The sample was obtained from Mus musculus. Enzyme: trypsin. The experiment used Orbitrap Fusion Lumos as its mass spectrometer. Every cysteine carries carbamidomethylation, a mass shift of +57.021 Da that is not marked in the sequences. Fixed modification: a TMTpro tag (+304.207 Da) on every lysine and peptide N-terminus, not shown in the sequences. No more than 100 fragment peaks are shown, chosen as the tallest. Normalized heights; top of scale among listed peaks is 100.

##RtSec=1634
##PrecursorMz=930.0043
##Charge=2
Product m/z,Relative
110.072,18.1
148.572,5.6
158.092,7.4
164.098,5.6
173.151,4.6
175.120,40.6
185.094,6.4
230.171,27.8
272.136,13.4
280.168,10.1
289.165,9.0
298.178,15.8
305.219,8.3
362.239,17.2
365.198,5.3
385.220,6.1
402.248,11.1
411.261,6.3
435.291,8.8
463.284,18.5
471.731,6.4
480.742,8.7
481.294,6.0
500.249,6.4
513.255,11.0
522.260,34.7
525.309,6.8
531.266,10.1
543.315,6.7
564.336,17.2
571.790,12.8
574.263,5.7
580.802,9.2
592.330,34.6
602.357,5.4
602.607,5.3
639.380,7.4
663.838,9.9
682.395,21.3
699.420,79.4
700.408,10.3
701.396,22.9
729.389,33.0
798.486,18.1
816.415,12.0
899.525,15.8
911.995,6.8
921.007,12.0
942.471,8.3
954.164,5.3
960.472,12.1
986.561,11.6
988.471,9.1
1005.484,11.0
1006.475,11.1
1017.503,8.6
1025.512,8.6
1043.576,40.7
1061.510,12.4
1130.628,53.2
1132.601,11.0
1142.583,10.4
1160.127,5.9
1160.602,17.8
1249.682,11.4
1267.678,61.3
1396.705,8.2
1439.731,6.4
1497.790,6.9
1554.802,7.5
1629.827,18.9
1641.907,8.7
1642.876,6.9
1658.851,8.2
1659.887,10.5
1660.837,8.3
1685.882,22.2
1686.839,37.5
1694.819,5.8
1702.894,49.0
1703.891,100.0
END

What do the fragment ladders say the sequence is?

For the precursor at m/z 930.0043 in charge state 2+, the neutral mass is 1857.994 Da.

Take water plus a proton (19.018) as the start and read the y series from the C-terminus:
y1 175.120: +156.102 = R
y2 289.165: +114.045 = N
y3 402.248: +113.083 = L/I
y5 602.357: +200.109 = a mass that would fit L/I + S, or T + V
y6 699.420: +97.063 = P
y7 798.486: +99.066 = V
y8 899.525: +101.039 = T
y9 986.561: +87.036 = S
y10 1043.576: +57.015 = G
y11 1130.628: +87.052 = S
y12 1267.678: +137.050 = H
y13 1396.705: +129.027 = E
The whole peptide (MH+) lies 462.30 above the last y ion, matching residues not identified by this step

From a start of one proton (1.007), the b ions read from the N-terminal end:
b1 362.239: +361.232 = G with the terminal +304.21
b2 463.284: +101.045 = T
b3 592.330: +129.046 = E
b4 729.389: +137.059 = H
b5 816.415: +87.026 = S
b7 960.472: +144.057 = a mass that would fit G + S
b8 1061.510: +101.038 = T

Putting the steps together: GTEHSGSTVP[200.109 Da]LNR. This is not a full sequence. I and L are not distinguished.

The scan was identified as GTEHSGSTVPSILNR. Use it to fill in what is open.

SI accounts for the 200.109 gap (calc. 200.116).
Its calculated mass is 1857.987 Da, and the precursor gives 1857.994.

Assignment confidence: confident, 99%
Ion assignments:
m/z 699.420: y6
m/z 1267.678: y12
m/z 1130.628: y11
m/z 1043.576: y10
m/z 175.120: y1
m/z 522.260: b8-H2O++
m/z 592.330: b3
m/z 729.389: b4
m/z 701.396: a4
m/z 682.395: y6-NH3
m/z 463.284: b2
m/z 798.486: y7
m/z 110.072: H immonium
m/z 1160.602: b9
m/z 564.336: a3
m/z 362.239: b1
m/z 899.525: y8
m/z 298.178: int TVP
m/z 272.136: y2-NH3
m/z 571.790: b9-H2O++
m/z 1061.510: b8
m/z 960.472: b7
m/z 816.415: b5
m/z 921.007: p-H2O++
m/z 986.561: y9
m/z 1249.682: y12-H2O
m/z 402.248: y3
m/z 1132.601: a9
m/z 1142.583: b9-H2O
m/z 531.266: b8++
m/z 280.168: int TVP-H2O
m/z 663.838: b11-H2O++
m/z 580.802: b9++
m/z 289.165: y2
m/z 435.291: a2
m/z 480.742: b7++
m/z 942.471: b7-H2O
m/z 1396.705: y13
m/z 158.092: y1-NH3
m/z 1497.790: y14
m/z 525.309: int PSILN
m/z 185.094: int PS
m/z 1439.731: b12-H2O
m/z 471.731: b7-H2O++
m/z 411.261: int PSIL
m/z 385.220: y3-NH3
m/z 602.357: y5